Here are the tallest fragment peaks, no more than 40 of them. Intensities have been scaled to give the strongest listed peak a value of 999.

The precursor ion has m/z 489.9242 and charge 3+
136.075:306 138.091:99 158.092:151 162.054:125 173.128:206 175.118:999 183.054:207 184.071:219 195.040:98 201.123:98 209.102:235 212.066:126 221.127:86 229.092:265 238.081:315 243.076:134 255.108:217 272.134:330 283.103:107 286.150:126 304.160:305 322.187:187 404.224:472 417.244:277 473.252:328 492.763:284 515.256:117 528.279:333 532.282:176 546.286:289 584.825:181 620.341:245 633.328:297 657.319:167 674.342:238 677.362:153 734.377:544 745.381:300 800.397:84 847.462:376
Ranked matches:
1. NNALAHITTQGATR (prob. 0.99)
Mass error: -5.6 ppm; Matched intensity: 57%; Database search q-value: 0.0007; Taxon: Nitrososphaera viennensis; Neutral mass: 1466.751 Da; Order not fixed by the main ion series: G11-T13
Interpreted peaks: 175.118 [y_1] | 404.224 [y_4] | 532.282 [y_5] | 633.328 [y_6] | 734.377 [y_7] | 847.462 [y_8] | 492.763 [y_9²⁺] | 528.279 [y_10²⁺] | 584.825 [y_11²⁺] | 620.341 [y_12²⁺] | 677.362 [y_13²⁺] | 229.092 [b_2] | 158.092 [y_1-NH3] | 515.256 [y_5-NH3] | 212.066 [b_2-NH3] | 283.103 [b_3-NH3] | 272.134 [a_3] | 209.102 [internal AH] | 322.187 [internal LAH]

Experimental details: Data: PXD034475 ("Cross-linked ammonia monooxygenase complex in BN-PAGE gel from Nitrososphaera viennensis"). The biological source of the sample is Nitrososphaera viennensis EN76. Experimental condition: strain: EN76; material: membrane protein complex (ammonia monooxygenase band); treatment: DSSO cross-linking; medium: freshwater medium with ammonium chloride and pyruvate, continuous culture; extract: DDM membrane extract, BN-PAGE band 7. Digestion enzyme: trypsin. The spectra come from Q Exactive HF, and fragmentation was by HCD.